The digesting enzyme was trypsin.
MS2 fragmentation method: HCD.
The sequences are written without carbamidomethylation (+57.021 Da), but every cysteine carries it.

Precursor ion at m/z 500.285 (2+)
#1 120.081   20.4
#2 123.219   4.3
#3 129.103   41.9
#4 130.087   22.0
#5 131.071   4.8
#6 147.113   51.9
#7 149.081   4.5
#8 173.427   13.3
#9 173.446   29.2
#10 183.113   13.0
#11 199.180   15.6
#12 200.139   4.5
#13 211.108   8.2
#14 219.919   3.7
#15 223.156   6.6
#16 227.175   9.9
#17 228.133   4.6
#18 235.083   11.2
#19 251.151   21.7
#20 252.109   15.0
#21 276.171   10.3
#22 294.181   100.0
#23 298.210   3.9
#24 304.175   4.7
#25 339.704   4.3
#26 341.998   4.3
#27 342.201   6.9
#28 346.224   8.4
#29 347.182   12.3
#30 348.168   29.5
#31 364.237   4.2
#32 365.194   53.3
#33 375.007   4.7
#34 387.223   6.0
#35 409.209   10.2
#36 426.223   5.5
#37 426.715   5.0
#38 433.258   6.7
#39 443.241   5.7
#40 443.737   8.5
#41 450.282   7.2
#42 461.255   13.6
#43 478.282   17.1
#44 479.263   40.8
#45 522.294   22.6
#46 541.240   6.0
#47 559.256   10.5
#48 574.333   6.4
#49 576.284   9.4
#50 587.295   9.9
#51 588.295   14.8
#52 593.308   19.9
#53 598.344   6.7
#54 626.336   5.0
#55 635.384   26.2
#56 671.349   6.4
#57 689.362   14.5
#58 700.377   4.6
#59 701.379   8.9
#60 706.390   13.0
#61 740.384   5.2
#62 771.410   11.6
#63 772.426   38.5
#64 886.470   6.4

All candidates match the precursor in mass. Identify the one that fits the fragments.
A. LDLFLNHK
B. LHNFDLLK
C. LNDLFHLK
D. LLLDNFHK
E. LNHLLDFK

Which one? E, LNHLLDFK. b and y ions that find a matching peak: 4 for A, 7 for B, 6 for C, 4 for D and 12 for E.

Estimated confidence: 99%
Assigned peaks: {"147.113": "y(1)", "294.181": "y(2)", "409.209": "y(3)", "522.294": "y(4)", "635.384": "y(5)", "772.426": "y(6)", "886.470": "y(7)", "443.737": "y(7)(2+)", "228.133": "b(2)", "365.194": "b(3)", "478.282": "b(4)", "706.390": "b(6)", "129.103": "y(1)-18", "130.087": "y(1)-17", "276.171": "y(2)-18", "211.108": "b(2)-17", "347.182": "b(3)-18", "348.168": "b(3)-17", "461.255": "b(4)-17", "574.333": "b(5)-17", "689.362": "b(6)-17", "200.139": "a(2)", "450.282": "a(4)", "223.156": "internal-HL-28", "251.151": "internal-HL", "252.109": "internal-NH", "342.201": "internal-LLD", "364.237": "internal-HLL", "479.263": "internal-HLLD", "120.081": "imm F"}
Apparently also in the isolation window: LLALSGPGGGR [z=2] - b(2) 227.175, b(3) 298.210, y(7) 587.295, y(8) 700.377, y(9) 771.410